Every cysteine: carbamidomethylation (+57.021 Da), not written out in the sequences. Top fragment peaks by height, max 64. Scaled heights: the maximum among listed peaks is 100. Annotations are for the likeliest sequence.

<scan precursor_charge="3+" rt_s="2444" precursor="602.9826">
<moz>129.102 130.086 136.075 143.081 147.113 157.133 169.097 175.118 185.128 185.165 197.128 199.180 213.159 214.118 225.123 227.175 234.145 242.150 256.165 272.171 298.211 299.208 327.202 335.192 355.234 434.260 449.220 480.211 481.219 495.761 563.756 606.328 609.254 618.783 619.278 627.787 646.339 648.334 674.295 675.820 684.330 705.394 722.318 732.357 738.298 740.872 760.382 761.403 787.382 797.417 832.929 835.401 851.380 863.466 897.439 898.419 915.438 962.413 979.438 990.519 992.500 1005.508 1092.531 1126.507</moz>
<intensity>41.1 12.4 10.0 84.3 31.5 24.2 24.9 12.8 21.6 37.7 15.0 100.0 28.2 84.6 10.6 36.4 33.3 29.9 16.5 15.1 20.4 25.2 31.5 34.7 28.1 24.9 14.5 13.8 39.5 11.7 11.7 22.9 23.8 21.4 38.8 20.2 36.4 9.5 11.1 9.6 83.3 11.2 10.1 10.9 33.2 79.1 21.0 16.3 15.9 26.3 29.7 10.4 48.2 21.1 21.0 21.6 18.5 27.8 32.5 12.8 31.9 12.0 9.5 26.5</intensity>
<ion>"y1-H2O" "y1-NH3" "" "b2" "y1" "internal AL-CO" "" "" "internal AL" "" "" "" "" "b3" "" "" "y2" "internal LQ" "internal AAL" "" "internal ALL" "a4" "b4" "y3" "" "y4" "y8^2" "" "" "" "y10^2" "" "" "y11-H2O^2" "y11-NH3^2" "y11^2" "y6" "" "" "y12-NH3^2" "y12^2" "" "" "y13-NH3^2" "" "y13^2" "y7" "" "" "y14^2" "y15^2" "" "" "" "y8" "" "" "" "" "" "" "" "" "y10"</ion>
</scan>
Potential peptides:
- AAALLLQNDHNPDVTSK (very strong)
Mods: none | Elemental formula: C77H127N23O27 | Theoretical neutral mass: 1805.9272 Da | Precursor error: -0.7 ppm | Explained intensity: 55% | Bonds covered: 13 of 16
Another precursor seems to contribute: LIQLEEDM(ox)AK/2 at m/z 603.31, with 227.175 b2; 355.234 b3; 480.211 y4; 609.254 y5; 738.298 y6; 851.380 y7; 979.438 y8

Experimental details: The analysed material came from Nasonia vitripennis. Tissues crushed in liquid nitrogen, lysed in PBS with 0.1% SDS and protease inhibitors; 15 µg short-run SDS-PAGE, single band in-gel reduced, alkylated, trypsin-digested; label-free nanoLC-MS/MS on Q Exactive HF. Digestion of the proteins employed trypsin. Instrument for these spectra: Q Exactive HF.